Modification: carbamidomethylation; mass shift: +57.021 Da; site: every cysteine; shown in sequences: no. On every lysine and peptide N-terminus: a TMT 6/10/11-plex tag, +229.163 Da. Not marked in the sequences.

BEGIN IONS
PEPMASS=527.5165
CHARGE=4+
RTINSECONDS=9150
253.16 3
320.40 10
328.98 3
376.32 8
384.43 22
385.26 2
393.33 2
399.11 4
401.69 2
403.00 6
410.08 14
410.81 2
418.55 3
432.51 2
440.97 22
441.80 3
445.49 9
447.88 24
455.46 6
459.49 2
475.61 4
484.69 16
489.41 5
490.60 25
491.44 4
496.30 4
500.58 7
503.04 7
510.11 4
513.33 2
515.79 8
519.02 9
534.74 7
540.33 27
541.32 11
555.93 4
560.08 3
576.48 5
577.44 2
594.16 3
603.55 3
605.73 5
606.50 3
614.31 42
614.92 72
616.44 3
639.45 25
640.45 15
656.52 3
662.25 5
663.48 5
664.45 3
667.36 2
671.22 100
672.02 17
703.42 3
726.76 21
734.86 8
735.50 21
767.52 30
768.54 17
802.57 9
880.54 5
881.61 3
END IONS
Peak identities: 667.36 = y5, 455.46 = y7++ +LE, 614.31 = y10++ +CSA, 410.08 = y10+++, 671.22 = y11++ +L, 447.88 = y11+++, 734.86 = y12++ +Q, 393.33 = b1 +Y, 540.33 = b2 +F, 639.45 = b3 +V, 320.40 = b3++, 767.52 = b4 +Q, 384.43 = b4++, 880.54 = b5 +L, 440.97 = b5++, 490.60 = y12+++ or y8++, 541.32 = b2 isotope, 768.54 = b4 isotope, 881.61 = b5 isotope
Ranking:
* YFVQLCSALEHMHSR: 99%
Mods: only the fixed ones
Elemental formula: C90[13C]4H144N25[15N]O25S2
Error: +1.3 ppm
Bonds covered: 7 of 14
Species: Homo sapiens

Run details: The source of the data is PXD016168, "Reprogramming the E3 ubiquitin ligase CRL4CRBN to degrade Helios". Organism of origin: Homo sapiens. Conditions of this sample: run type: fraction series; strain: Jurkat; material: cells; health: T-cell acute lymphoblastic leukemia cell line; time: 4 hours; tmt channels: vehicle (DMSO) x3, ALV1 1 µM, ALV2 1 µM; fraction: 19. Digestion enzyme: trypsin. Instrument used: Orbitrap Fusion Lumos. Fragmentation used: CID. The fragment scans are low resolution (about ±0.5 m/z).